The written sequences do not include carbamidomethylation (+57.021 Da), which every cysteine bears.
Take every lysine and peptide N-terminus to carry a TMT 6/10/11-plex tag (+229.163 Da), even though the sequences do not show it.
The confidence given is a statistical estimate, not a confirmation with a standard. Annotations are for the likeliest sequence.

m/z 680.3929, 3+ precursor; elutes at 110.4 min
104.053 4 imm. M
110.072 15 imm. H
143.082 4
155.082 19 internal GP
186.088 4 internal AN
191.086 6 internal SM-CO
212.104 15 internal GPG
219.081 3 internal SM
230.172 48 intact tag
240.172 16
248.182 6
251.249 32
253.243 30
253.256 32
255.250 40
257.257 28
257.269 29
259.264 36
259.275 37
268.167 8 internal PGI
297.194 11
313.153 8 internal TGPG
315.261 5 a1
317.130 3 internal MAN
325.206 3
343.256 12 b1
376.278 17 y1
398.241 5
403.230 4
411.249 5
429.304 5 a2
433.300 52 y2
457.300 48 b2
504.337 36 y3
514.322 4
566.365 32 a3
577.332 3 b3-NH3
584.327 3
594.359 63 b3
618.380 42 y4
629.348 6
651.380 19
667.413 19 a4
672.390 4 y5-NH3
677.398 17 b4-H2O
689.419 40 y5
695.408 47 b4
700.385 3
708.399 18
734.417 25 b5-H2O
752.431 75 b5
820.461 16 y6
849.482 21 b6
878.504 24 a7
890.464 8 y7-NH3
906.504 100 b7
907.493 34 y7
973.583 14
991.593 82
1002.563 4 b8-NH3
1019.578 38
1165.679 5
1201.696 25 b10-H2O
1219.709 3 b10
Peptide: LNHTGPGILSMANAGK (high, 99%)
Mods: only the fixed ones
Formula: C83[13C]8H153N23[15N]2O25S
Explained intensity: 64%
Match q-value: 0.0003

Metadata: The origin of the sample is Mytilus galloprovincialis. Conditions of this sample: material: oocytes; multiplexed conditions: seawater control, DMSO 1.5 M, ethylene glycol 1.5 M, each cryoprotectant with flash freezing or monitored slow freezing; fraction: 8. Digestion: trypsin. The instrument was LTQ Orbitrap Elite.